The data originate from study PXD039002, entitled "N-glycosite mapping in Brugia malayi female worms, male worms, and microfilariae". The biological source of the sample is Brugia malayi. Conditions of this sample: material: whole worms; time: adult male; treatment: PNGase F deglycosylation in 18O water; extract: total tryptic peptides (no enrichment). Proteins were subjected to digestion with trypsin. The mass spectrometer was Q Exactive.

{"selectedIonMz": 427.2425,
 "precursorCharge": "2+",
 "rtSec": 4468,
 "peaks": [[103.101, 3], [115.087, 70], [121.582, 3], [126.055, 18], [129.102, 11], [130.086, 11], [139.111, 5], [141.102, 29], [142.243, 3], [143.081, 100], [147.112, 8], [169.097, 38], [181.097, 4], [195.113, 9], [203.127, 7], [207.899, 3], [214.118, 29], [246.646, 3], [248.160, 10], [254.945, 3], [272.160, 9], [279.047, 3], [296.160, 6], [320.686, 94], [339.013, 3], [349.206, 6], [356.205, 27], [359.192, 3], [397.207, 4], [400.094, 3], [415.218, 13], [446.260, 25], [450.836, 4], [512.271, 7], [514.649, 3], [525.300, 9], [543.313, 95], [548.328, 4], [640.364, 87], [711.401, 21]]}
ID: AAAPPPTTK (confidence 0.99)
Modified residues: none
Monoisotopic mass: 852.4705 Da
Matched intensity: 88%
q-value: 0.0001
Residues the ladder does not order: none
Fragment assignments: b2+ (143.08), y5+ (543.31), y6++ (320.69), y6+ (640.36), a2+ (115.09), internal-AP (169.10), b3+ (214.12), internal-AP-CO (141.10), y7++ (356.21), y4+ (446.26), y7+ (711.40), y1-NH3+ (130.09), y1-H2O+ (129.10), y2+ (248.16), internal-PP (195.11), y5++ (272.16), y5-H2O+ (525.30), y1+ (147.11), y3+ (349.21), internal-PPT (296.16), internal-PPTT (397.21)